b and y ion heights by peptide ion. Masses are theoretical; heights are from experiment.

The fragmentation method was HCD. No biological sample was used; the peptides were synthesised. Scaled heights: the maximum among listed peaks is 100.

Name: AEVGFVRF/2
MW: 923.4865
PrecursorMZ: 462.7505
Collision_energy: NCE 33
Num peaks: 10
166.086 3 y1
201.087 62 b2
300.155 2 b3
322.187 7 y2
362.711 1 y6(2+)
421.256 14 y3
568.324 15 y4
625.346 100 y5
724.414 78 y6
853.457 3 y7

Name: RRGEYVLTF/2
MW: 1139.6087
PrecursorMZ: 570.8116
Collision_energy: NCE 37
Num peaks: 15
166.086 53 y1
250.140 53 b4(2+)
267.134 73 y2
313.210 9 b2
331.672 72 b5(2+)
370.231 3 b3
380.218 2 y3
381.206 100 b6(2+)
437.748 85 b7(2+)
488.272 38 b8(2+)
499.274 5 b4
662.337 19 b5
761.405 41 b6
874.489 18 b7
984.515 2 y8

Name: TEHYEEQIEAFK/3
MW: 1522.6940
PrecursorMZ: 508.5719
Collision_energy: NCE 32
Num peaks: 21
147.113 41 y1
231.098 4 b2
266.114 1 b4(2+)
294.181 55 y2
304.176 6 y5(2+)
330.635 9 b5(2+)
365.218 59 y3
368.156 52 b3
395.156 19 b6(2+)
459.185 8 b7(2+)
494.261 100 y4
515.727 1 b8(2+)
531.220 28 b4
607.345 62 y5
647.309 2 y10(2+)
660.262 41 b5
735.404 9 y6
789.305 35 b6
864.446 3 y7
917.364 26 b7
1030.448 2 b8